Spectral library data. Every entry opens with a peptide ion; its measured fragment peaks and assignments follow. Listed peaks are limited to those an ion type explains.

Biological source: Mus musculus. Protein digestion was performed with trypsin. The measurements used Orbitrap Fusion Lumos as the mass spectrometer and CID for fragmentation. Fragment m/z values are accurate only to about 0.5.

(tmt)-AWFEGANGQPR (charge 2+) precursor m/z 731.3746
255.2	17	y2-NH3
272.2	11	y2
273.2	18	a1
301.3	43	b1
457.3	8	y4
459.4	15	a2
487.3	42	b2
554.3	7	y5-NH3
571.3	10	y5
606.4	14	a3
634.4	41	b3
642.5	10	y6
682.4	10	y7-NH3
699.4	100	y7
700.4	18	y7 isotope
722.7	58	prec-H2O²⁺
735.4	9	a4
763.4	77	b4
764.5	11	b4 isotope
820.4	25	b5
828.4	42	y8
863.5	7	a6
891.5	22	b6
975.5	75	y9
976.4	13	y9 isotope
1005.5	20	b7
1062.5	16	b8
1161.5	96	y10
1162.5	31	y10 isotope
1173.5	10	b9-NH3
1190.6	62	b9
1191.5	12	b9 isotope
Confidence: near certain, 99%